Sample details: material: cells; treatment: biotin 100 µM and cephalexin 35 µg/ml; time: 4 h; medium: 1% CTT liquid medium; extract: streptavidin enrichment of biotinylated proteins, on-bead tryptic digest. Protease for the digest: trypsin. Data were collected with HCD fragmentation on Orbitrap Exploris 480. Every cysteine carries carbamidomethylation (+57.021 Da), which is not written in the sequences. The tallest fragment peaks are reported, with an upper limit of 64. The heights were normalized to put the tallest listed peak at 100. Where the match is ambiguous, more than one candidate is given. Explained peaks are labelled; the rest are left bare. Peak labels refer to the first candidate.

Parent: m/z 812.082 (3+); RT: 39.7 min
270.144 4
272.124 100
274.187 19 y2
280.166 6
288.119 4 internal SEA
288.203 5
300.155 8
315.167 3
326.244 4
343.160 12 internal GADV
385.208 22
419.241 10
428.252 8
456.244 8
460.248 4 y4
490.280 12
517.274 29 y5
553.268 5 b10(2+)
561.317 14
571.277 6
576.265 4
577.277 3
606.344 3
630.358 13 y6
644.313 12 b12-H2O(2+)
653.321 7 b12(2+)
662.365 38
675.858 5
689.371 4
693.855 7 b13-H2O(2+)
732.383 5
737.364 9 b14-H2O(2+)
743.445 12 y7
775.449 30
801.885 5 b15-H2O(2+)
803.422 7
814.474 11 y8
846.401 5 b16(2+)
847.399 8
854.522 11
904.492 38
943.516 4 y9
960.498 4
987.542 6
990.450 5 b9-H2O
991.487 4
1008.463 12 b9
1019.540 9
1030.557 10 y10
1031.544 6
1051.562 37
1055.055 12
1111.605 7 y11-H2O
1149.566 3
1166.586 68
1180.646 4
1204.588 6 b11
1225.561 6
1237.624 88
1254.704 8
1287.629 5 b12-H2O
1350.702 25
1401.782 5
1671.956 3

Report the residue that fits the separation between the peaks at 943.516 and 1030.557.
The separation is 87.041, consistent with serine (S) at residue mass 87.032.

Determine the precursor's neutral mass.
2433.224 Da. Working: subtract the proton mass 1.00728 from the m/z, then multiply by 3.

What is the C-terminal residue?
R = arginine.

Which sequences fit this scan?
EGDDLHLDLPVTVSEALLGADVR
How sure: probable
Probable co-eluting peptide: DGVIADFEITAAMLR [z=2] - b3 272.124, y2 288.203, b4 385.208, y3 419.241, b5 456.244, y4 490.280, y5 561.317, b6 571.277, y6 662.365, y7 775.449, y8 904.492, y9 1051.562, y10 1166.586, y11 1237.624, y12 1350.702